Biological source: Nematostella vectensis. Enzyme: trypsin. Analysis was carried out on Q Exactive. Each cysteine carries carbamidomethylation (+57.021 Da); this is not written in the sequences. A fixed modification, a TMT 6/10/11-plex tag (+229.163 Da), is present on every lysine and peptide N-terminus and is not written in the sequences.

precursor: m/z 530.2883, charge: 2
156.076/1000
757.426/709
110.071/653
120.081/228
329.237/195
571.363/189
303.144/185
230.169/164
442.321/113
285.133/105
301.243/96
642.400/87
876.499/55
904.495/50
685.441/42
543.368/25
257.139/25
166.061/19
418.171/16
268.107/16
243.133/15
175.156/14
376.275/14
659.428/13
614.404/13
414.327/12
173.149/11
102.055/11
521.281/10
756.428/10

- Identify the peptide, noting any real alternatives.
  - VLEADFH: confident

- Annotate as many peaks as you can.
  m/z 156.08: y1
m/z 757.43: b5
m/z 110.07: imm. H
m/z 120.08: imm. F
m/z 329.24: b1
m/z 571.36: b3
m/z 303.14: y2
m/z 230.17: intact tag
m/z 442.32: b2
m/z 285.13: y2-H2O
m/z 301.24: a1
m/z 642.40: b4
m/z 876.50: a6
m/z 904.50: b6
m/z 543.37: a3
m/z 418.17: y3
m/z 243.13: int LE
m/z 614.40: a4
m/z 414.33: a2
m/z 102.06: imm. E
m/z 521.28: precursor-H2O++

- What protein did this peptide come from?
  Dolichyl-diphosphooligosaccharide--protein glycosyltransferase subunit 2 (NEMVEDRAFT_v1g245416, A7SI16), residues 425 to 431.

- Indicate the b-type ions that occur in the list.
  b1, b2, b3, b4, b5 and b6.